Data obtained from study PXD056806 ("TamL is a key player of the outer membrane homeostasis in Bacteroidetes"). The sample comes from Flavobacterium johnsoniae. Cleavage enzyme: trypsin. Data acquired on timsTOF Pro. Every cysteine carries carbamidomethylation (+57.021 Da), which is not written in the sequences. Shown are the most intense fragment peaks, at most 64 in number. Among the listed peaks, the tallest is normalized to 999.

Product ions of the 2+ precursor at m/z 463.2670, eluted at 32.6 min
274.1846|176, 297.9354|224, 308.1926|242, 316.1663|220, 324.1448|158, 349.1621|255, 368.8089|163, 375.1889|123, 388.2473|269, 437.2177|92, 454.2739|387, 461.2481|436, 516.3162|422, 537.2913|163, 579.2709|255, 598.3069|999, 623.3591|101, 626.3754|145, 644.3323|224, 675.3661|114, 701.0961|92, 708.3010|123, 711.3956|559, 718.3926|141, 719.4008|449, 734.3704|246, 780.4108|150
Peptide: TLLHWQK - highly likely, 95%
Modified residues: none; Calculated monoisotopic mass: 924.5181 Da; Matched intensity: 29%; Backbone bonds with an ion: 3 of 6; Precursor neutral mass: 924.519 Da; Residues whose order the peaks leave open: T1-L2, W5-K7
Assignments:
461.2481: y(3)
598.3069: y(4)
711.3956: y(5)